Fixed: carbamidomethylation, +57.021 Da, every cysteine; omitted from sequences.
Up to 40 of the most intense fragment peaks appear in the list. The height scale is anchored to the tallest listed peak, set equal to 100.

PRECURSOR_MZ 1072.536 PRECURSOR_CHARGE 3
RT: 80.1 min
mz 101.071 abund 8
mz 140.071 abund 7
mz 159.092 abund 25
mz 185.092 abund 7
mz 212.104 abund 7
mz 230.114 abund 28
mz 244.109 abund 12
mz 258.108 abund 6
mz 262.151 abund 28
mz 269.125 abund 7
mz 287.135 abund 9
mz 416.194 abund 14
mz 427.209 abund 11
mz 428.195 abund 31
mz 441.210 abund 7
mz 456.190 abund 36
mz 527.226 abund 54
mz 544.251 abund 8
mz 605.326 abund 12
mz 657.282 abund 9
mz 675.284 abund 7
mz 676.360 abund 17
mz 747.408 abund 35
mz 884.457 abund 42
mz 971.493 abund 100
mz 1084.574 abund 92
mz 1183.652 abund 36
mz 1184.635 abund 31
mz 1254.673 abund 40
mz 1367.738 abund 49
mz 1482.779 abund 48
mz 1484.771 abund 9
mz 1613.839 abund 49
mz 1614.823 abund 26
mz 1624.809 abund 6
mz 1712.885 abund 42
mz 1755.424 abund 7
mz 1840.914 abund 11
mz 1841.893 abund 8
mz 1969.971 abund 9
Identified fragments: 262.151 -> y2; 605.326 -> y5; 676.360 -> y6; 747.408 -> y7; 884.457 -> y8; 971.493 -> y9; 1084.574 -> y10; 1183.652 -> y11; 1254.673 -> y12; 1367.738 -> y13; 1482.779 -> y14; 1613.839 -> y15; 1712.885 -> y16; 1969.971 -> y18; 230.114 -> b2; 287.135 -> b3; 544.251 -> b5; 675.284 -> b6; 212.104 -> b2-H2O; 269.125 -> b3-H2O; 456.190 -> b4-NH3; 527.226 -> b5-NH3; 657.282 -> b6-H2O; 101.071 -> a1; 244.109 -> internal-GW; 258.108 -> internal-QE; 416.194 -> internal-TGWA; 159.092 -> imm W
First choice: QTGWAMLASNSVQEVMDLAVISHAATLESR (99%)
Elemental formula: C137H223N39O46S2
Matched intensity: 84%
Cleavages seen: 18 of 29
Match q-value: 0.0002
From protein: Pyruvate ferredoxin/flavodoxin oxidoreductase (TPE_0803, S6A867)
Precursor neutral mass: 3214.586 Da

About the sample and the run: Sample conditions: organism: Treponema pedis; material: cell pellet. The proteins underwent trypsin digestion. Acquisition was done on Q Exactive.